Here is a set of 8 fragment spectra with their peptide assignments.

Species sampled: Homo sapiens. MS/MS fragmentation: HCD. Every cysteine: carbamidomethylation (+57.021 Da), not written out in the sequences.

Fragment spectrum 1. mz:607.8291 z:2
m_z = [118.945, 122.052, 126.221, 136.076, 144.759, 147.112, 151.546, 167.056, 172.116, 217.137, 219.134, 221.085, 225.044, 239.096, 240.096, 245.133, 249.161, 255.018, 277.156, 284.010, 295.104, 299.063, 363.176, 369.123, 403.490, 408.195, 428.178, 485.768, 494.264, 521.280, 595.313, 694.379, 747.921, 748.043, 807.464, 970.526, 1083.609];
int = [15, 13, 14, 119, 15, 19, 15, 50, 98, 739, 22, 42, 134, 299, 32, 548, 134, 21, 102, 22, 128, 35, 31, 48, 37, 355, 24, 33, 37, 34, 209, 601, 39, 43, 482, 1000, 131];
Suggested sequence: MLYIVTEFAK
Probability correct: 99%
Molecular formula: C58H91N11O15S; Share of listed intensity explained: 79%
Ion assignments: 136.076 Y immonium; 147.112 y1; 217.137 a2; 245.133 b2; 249.161 internal LY-CO; 277.156 internal LY; 408.195 b3; 485.768 y8 2+; 494.264 y4; 521.280 b4; 595.313 y5; 694.379 y6; 807.464 y7; 970.526 y8; 1083.609 y9

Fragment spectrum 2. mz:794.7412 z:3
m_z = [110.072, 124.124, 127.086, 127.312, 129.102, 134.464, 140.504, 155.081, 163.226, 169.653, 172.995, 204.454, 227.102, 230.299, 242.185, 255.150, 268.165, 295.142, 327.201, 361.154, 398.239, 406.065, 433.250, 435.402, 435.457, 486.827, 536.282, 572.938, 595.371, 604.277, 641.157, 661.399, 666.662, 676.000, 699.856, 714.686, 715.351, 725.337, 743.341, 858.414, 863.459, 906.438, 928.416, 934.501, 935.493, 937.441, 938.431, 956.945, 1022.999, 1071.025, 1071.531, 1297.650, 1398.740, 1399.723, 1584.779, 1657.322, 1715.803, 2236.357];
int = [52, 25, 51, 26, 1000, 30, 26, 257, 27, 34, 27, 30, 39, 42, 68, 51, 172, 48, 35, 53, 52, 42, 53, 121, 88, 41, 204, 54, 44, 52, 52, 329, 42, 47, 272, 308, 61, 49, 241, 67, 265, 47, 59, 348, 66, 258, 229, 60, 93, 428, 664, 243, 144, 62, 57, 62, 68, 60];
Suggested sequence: IKPGISAMADTPEHASDYLRPL
Probability correct: 90%
Molecular formula: C105H168N28O33S; Share of listed intensity explained: 47%
Ion assignments: 110.072 H immonium; 242.185 b2; 268.165 internal PGI; 361.154 internal SAMA; 536.282 y9 2+; 661.399 y5; 699.856 y12 2+; 858.414 y15 2+; 863.459 y7; 934.501 y8; 937.441 y17 2+; 1071.025 y20 2+; 1071.531 y20 2+ 13C; 1297.650 y11; 1584.779 y14; 1715.803 y15

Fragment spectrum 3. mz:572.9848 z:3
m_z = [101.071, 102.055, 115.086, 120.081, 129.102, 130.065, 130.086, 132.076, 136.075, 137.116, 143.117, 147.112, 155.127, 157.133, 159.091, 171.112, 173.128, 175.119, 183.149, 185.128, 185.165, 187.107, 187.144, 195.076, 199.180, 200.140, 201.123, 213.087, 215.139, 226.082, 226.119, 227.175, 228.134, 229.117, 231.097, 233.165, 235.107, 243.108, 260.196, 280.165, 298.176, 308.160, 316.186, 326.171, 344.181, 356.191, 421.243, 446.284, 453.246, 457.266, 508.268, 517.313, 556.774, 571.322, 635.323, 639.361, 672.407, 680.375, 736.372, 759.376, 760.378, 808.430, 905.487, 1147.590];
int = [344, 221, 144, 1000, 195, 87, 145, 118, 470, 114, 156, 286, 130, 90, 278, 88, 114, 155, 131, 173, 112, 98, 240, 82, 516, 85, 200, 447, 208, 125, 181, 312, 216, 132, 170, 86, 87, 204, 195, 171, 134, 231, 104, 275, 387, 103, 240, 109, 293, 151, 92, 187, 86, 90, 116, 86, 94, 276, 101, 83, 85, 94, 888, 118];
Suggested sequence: (+42.01)-STLLINQPQYAWLK
Probability correct: 99%
Molecular formula: C81H125N19O22; Share of listed intensity explained: 61%
Ion assignments: 101.071 Q immonium; 102.055 a1; 129.102 y1-H2O; 130.086 y1-NH3; 136.075 Y immonium; 147.112 y1; 159.091 W immonium; 187.144 internal TL-CO; 199.180 internal LL-CO; 200.140 internal IN-CO; 213.087 b2-H2O; 215.139 internal TL; 226.119 internal QP; 227.175 internal LL; 228.134 internal IN; 231.097 b2; 235.107 internal YA; 243.108 internal NQ; 260.196 y2; 316.186 a3; 326.171 b3-H2O; 344.181 b3; 356.191 internal INQ; 453.246 y7 2+; 457.266 b4; 517.313 y4; 680.375 y5; 759.376 internal PQYAWL; 808.430 y6; 905.487 y7; 1147.590 y9

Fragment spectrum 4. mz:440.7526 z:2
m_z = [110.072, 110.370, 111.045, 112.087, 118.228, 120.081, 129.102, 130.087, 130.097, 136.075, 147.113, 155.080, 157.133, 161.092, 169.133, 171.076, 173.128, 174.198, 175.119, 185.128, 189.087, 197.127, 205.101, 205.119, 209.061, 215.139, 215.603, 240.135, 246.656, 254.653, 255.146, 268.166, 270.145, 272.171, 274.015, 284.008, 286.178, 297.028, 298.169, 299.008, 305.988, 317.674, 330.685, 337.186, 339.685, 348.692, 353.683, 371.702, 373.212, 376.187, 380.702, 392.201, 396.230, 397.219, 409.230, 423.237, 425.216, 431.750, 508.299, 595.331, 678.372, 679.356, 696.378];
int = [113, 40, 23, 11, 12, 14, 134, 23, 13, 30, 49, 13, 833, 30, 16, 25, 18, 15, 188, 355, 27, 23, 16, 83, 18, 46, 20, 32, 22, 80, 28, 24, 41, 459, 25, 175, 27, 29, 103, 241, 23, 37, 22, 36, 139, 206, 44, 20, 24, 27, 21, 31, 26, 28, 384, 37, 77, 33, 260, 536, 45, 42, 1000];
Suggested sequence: ALTSVHPR
Probability correct: 99%
Molecular formula: C38H65N13O11; Share of listed intensity explained: 79%
Ion assignments: 110.072 H immonium; 112.087 R-NH3 immonium; 157.133 a2; 161.092 internal TS-CO; 171.076 internal TS-H2O; 175.119 y1; 185.128 b2; 189.087 internal TS; 197.127 internal LT-H2O; 215.139 internal LT; 254.653 y4 2+; 255.146 y2-NH3; 268.166 b3-H2O; 272.171 y2; 286.178 b3; 298.169 y5 2+; 339.685 y6-H2O 2+; 348.692 y6 2+; 373.212 b4; 392.201 y3-NH3; 396.230 y7-H2O 2+; 409.230 y3; 425.216 internal TSVH; 431.750 p-H2O 2+; 508.299 y4; 595.331 y5; 678.372 y6-H2O; 679.356 y6-NH3; 696.378 y6

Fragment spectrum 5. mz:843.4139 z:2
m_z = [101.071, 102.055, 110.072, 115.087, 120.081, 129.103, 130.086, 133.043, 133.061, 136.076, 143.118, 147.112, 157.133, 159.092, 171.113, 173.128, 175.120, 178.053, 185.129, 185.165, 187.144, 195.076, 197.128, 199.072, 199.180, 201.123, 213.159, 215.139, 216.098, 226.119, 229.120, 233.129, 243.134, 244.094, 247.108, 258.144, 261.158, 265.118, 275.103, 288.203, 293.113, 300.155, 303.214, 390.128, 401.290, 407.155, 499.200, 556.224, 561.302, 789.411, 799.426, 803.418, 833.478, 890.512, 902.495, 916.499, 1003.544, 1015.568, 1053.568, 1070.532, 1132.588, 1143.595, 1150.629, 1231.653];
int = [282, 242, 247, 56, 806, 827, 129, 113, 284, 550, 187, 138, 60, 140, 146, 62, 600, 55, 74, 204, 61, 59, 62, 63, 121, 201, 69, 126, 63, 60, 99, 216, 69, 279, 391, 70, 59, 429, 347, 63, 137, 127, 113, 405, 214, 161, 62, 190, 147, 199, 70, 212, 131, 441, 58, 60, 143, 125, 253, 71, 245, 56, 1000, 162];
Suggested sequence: EYDQPYGGFLDILR
Probability correct: 99%
Molecular formula: C78H112N18O24; Share of listed intensity explained: 53%
Ion assignments: 101.071 Q immonium; 102.055 a1; 120.081 F immonium; 136.076 Y immonium; 175.120 y1; 201.123 internal LD-CO; 216.098 internal DQ-CO; 226.119 internal QP; 229.120 internal LD; 244.094 internal DQ; 261.158 internal FL; 265.118 a2; 275.103 b2-H2O; 288.203 y2; 293.113 b2; 390.128 b3-H2O; 401.290 y3; 407.155 internal YDQ; 833.478 y7; 890.512 y8; 1053.568 y9; 1150.629 y10
Likely interfering peptide: VAESCKPGAGLLLVETLLDEEKR (3+, m/z 843.12): 171.113 b2; 300.155 b3; 303.214 y2; 561.302 y4; 789.411 y6; 902.495 y7; 1003.544 y8; 1070.532 b11; 1132.588 y9; 1231.653 y10

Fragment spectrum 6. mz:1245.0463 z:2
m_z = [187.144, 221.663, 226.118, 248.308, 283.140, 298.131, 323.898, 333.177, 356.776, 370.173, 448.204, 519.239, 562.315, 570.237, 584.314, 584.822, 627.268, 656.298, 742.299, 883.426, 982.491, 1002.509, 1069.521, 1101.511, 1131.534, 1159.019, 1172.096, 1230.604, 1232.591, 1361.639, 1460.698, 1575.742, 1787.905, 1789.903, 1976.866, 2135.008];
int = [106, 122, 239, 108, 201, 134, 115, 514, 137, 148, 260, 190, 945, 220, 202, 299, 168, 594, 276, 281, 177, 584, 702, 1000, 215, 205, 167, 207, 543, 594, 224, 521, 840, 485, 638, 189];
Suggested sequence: (+42.01)-MNPQGSEQDVEYSVVQHADGEK
Probability correct: 99%
Molecular formula: C103H157N29O41S; Share of listed intensity explained: 56%
Ion assignments: 226.118 internal PQ; 283.140 internal PQG; 333.177 y3; 370.173 internal PQGS; 448.204 y4; 519.239 y5; 570.237 b5; 656.298 y6; 883.426 y8; 982.491 y9; 1069.521 y10; 1101.511 y20 2+; 1232.591 y11; 1361.639 y12; 1460.698 y13; 1575.742 y14; 1976.866 y18

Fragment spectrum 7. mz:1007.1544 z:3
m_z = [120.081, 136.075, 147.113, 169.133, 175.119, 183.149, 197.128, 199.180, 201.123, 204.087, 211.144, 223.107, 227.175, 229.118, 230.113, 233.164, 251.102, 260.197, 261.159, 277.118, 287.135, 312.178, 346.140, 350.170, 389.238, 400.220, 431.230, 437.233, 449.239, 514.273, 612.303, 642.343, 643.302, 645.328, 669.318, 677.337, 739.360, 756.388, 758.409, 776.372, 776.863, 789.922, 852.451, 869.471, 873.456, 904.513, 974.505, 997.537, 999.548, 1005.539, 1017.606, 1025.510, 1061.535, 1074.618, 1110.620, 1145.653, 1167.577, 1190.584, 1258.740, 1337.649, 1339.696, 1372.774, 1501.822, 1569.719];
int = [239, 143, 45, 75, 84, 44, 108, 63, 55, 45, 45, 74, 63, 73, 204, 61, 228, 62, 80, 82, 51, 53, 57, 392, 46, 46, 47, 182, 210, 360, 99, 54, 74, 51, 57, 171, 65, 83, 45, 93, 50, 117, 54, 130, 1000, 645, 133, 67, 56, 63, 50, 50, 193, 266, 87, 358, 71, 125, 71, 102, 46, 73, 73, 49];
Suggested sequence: SYVVYGPLCN(+0.98)GATSVLFESTPVYPNAGR
Probability correct: 98%
Molecular formula: C136H203N33O43S; Share of listed intensity explained: 57%
Ion assignments: 120.081 F immonium; 136.075 Y immonium; 169.133 internal PV-CO; 175.119 y1; 183.149 internal PL-CO; 197.128 internal PV; 211.144 internal PL; 223.107 a2; 230.113 internal GAT; 233.164 internal LF-CO; 251.102 b2; 261.159 internal LF; 277.118 internal FE; 350.170 b3; 431.230 b4-H2O; 437.233 y8 2+; 449.239 b4; 514.273 y5; 612.303 b5; 669.318 b6; 677.337 y6; 873.456 y8; 974.505 y9; 1061.535 y10; 1190.584 y11; 1337.649 y12; 1569.719 b15

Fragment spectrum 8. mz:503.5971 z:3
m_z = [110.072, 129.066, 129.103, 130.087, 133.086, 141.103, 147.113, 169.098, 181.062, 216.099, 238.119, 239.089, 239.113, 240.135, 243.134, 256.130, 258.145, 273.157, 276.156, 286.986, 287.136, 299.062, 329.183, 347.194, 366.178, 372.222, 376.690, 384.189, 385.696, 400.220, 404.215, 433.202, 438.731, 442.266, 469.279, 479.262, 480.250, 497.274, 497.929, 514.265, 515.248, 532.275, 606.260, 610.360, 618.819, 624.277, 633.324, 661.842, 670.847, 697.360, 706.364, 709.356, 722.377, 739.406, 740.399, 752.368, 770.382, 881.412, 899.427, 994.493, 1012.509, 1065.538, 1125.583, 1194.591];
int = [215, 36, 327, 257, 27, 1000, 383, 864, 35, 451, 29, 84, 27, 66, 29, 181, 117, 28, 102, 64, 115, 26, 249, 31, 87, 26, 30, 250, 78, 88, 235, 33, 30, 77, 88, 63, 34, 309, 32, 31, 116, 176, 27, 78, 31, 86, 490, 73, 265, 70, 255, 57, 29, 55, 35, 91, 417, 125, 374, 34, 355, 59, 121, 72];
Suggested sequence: PASQILEHTQGAEK
Probability correct: 99%
Molecular formula: C64H105N19O23; Share of listed intensity explained: 91%
Ion assignments: 110.072 H immonium; 129.066 internal GA; 129.103 y1-H2O; 130.087 y1-NH3; 141.103 a2; 147.113 y1; 169.098 b2; 216.099 internal SQ; 238.119 b3-H2O; 239.113 internal HT; 243.134 internal LE; 256.130 b3; 258.145 y2-H2O; 276.156 y2; 287.136 internal ASQ; 329.183 y3-H2O; 347.194 y3; 366.178 b4-H2O; 376.690 y7-H2O 2+; 384.189 b4; 385.696 y7 2+; 400.220 internal ASQI; 404.215 y4; 438.731 b8 2+; 442.266 internal SQIL; 469.279 a5; 479.262 b5-H2O; 480.250 b5-NH3; 497.274 b5; 514.265 y5-H2O; 515.248 y5-NH3; 532.275 y5; 610.360 b6; 618.819 y11-NH3 2+; 633.324 y6; 661.842 y12-H2O 2+; 670.847 y12 2+; 697.360 y13-H2O 2+; 706.364 y13 2+; 722.377 b7-NH3; 739.406 b7; 752.368 y7-H2O; 770.382 y7; 881.412 y8-H2O; 899.427 y8; 994.493 y9-H2O; 1012.509 y9